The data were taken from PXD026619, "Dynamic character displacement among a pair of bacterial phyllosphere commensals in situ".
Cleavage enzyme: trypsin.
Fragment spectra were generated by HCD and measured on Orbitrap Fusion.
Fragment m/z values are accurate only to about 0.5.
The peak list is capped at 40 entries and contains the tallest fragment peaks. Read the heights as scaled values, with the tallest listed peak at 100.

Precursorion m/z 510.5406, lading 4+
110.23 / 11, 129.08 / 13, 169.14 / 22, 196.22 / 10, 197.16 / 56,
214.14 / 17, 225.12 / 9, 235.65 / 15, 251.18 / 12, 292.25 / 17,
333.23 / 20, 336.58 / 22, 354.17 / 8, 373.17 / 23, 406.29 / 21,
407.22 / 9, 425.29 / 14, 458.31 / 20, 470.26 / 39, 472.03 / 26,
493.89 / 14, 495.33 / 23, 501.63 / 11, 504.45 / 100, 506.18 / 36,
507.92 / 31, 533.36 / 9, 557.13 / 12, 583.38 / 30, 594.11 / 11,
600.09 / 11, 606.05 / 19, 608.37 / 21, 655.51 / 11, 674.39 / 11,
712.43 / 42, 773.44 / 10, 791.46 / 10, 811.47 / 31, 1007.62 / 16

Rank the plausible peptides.
1. QIEAALHLGVPVVELHTGR (0.99)

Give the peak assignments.
504.45: y(9)++; 712.43: y(6)+; 470.26: y(4)+; 506.18: precursor-H2O++++; 811.47: y(7)+; 507.92: b(10)-H2O++; 583.38: y(5)+; 472.03: y(13)+++; 495.33: b(5)-H2O+ or y(9)-H2O++; 336.58: y(9)+++; 608.37: b(6)-H2O+; 406.29: y(7)++; 458.31: b(9)-H2O++; 333.23: y(3)+; 606.05: b(12)-H2O++; 292.25: y(5)++; 214.14: y(2)-H2O+ or a(2)+; 1007.62: y(9)+; 235.65: y(4)++; 425.29: b(4)-NH3+; 557.13: y(16)+++ or b(11)-NH3++; 600.09: y(17)+++; 110.23: Imm-H; 655.51: b(13)-H2O++; 533.36: y(15)+++; 225.12: b(2)-NH3+; 354.17: b(3)-NH3+

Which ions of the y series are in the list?
y3, y4, y5, y6, y7, y9, y13, y15 and y17.